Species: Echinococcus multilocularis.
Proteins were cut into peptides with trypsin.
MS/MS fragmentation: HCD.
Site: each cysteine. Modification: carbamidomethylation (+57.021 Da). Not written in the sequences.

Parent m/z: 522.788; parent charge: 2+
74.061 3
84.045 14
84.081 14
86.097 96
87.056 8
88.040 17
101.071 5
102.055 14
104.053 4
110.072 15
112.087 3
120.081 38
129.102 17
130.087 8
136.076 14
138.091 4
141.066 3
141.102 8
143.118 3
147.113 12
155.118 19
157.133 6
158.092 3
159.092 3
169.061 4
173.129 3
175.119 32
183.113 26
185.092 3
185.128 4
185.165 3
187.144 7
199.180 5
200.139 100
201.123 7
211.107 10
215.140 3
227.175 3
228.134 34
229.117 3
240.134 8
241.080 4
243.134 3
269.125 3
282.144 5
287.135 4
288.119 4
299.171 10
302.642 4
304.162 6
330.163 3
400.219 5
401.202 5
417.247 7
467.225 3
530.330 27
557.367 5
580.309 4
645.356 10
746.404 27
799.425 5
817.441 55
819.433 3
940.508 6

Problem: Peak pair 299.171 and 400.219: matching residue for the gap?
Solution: For a gap of 101.048, the match is threonine (T), with residue mass 101.048.

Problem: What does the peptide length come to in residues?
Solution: 9 residues in total.

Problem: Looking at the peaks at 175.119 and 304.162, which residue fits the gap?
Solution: For a gap of 129.043, the match is glutamate (E), with residue mass 129.043.

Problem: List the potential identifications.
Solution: {"NLATDLIER": 0.99}

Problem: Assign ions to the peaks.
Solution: 200.14 = a2 | 86.10 = immonium L/I | 817.44 = y7 | 228.13 = b2 | 175.12 = y1 | 530.33 = y4 | 746.40 = y6 | 88.04 = immonium D | 84.05 = immonium E-H2O | 102.06 = immonium E | 211.11 = b2-NH3 | 299.17 = b3 | 645.36 = y5 | 87.06 = a1 | 201.12 = int DL-CO | 417.25 = y3 | 157.13 = int LA-CO | 304.16 = y2 | 199.18 = int LI-CO | 400.22 = b4 | 799.43 = y7-H2O | 401.20 = int LATD | 282.14 = b3-NH3 | 287.14 = y2-NH3 | 288.12 = int ATD | 185.13 = int LA | 112.09 = immonium R-NH3 | 158.09 = y1-NH3 | 215.14 = int IE-CO | 229.12 = int DL | 74.06 = immonium T | 243.13 = int IE | 227.18 = int LI

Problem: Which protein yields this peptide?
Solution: RNA helicase (EmuJ_000098400, A0A087VY52), residues 546 to 554.

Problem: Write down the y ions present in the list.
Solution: y1, y2, y3, y4, y5, y6 and y7.

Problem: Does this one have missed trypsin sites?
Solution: Missed sites: 0.